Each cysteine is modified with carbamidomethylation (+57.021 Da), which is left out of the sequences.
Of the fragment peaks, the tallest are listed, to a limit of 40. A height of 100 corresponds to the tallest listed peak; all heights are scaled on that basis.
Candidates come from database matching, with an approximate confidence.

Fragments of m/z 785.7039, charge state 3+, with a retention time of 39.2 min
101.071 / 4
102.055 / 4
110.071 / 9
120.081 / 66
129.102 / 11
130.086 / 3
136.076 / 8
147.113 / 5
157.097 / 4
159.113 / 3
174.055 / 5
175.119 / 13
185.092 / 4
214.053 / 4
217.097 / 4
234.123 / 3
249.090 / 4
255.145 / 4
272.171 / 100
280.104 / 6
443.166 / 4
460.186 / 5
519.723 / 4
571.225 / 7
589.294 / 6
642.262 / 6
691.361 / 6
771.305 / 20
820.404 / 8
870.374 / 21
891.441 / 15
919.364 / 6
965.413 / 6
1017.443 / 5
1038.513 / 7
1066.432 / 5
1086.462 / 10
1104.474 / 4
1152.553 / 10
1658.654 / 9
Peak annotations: 120.081 immonium F; 870.374 b7; 771.305 b6; 891.441 y8; 129.102 y1-18; 1152.553 y10; 1086.462 b9-18; 110.071 immonium H; 820.404 y7; 136.076 immonium Y; 1038.513 y9; 571.225 b4; 642.262 b5; 280.104 b2; 691.361 y6; 147.113 y1; 1017.443 b8; 102.055 immonium E; 443.166 b3; 1104.474 b9; 101.071 immonium Q; 130.086 y1-17
Proposed sequence: [Formyl]-NHYQAEVFSVNFAESEEAKK
Estimated confidence: 85%
Modifications: formylation on the N-terminus | Chemical formula: C104H151N27O36 | Calculated monoisotopic mass: 2354.0815 Da | Precursor error: +3.5 ppm | Matched intensity: 56% | Bond coverage: 14 of 19 | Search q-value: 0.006 | Observed mass: 2354.090 Da | Order taken from the database: N1-H2, S15-K19

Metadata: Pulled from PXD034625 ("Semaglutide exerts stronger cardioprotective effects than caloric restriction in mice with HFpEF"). Sample organism: Mus musculus. Sample conditions: material: blood plasma. Digested with trypsin. Spectra were acquired by HCD fragmentation.